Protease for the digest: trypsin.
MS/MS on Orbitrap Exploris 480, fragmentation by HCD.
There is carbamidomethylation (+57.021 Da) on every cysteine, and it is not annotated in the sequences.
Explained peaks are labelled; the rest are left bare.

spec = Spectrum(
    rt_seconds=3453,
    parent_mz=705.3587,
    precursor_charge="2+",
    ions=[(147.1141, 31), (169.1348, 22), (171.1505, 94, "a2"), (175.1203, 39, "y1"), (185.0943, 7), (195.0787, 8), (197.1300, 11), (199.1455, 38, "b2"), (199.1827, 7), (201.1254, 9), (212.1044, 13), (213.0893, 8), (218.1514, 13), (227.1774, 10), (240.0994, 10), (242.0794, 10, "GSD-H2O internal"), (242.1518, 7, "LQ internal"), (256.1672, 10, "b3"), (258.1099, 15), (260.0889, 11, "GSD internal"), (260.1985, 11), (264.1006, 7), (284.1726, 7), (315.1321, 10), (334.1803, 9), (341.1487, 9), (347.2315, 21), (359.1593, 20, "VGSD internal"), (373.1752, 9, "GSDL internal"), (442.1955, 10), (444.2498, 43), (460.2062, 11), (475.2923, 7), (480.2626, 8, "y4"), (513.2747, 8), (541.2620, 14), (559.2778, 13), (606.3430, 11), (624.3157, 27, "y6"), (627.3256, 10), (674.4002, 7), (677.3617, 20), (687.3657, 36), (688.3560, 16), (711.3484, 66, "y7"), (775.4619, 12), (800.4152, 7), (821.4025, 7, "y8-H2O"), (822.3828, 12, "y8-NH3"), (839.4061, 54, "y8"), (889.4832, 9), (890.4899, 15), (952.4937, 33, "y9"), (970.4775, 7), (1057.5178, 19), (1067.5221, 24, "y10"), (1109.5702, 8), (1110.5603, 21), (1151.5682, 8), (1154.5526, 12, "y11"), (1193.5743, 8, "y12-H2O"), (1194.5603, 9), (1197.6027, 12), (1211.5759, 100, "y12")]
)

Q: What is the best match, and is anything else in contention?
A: VVGSDLQSGSASFR, 99%